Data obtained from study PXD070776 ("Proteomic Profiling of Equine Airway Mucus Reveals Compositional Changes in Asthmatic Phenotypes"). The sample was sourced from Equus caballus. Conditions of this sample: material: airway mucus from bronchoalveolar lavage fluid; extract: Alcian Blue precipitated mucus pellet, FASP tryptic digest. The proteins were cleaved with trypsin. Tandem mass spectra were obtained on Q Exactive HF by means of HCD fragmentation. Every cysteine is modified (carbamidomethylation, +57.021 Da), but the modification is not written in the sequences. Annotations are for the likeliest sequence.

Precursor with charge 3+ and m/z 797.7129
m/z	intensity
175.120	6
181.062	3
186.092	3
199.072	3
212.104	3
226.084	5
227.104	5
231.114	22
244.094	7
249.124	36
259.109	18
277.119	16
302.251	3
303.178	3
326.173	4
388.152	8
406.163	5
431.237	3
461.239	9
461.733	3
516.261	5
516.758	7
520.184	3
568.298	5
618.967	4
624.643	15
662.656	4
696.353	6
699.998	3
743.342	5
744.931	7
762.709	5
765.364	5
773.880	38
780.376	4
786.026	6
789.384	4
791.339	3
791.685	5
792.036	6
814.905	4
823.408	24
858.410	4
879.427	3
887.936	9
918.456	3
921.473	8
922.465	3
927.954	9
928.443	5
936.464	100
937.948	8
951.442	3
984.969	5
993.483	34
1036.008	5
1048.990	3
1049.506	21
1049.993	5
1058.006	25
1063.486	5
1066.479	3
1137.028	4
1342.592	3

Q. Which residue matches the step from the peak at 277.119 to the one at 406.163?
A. gap=129.044; residue=glutamate (E); residue mass=129.043

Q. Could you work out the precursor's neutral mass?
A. First m/z − 1.00728, then × 3: 2390.117 Da.

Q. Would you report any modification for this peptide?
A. No.

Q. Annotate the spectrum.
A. y1 = 175.120, y2 = 303.178, y3 = 431.237, y4 = 568.298, y5 = 696.353, y7 = 921.473, y7^2 = 461.239, y12^2 = 773.880, y13^2 = 823.408, y14^2 = 887.936, y15^2 = 936.464, y16^2 = 993.483, y16^3 = 662.656, y17^2 = 1058.006, b2 = 277.119, b3 = 406.163, b11 = 1342.592, y8-17^2 = 516.758, y12-17^2 = 765.364, y13-17^2 = 814.905, y14-17^2 = 879.427, y15-17^2 = 927.954, y16-17^2 = 984.969, y17-18^2 = 1048.990, b2-18 = 259.109, b3-18 = 388.152, a2 = 249.124, precursor-17^3 = 792.036, int NP = 212.104, int EN-18 = 226.084, int PE = 227.104, int EN = 244.094, int PEV = 326.173

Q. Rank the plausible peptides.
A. EFENPEVPREDQPQQHQQR (99%)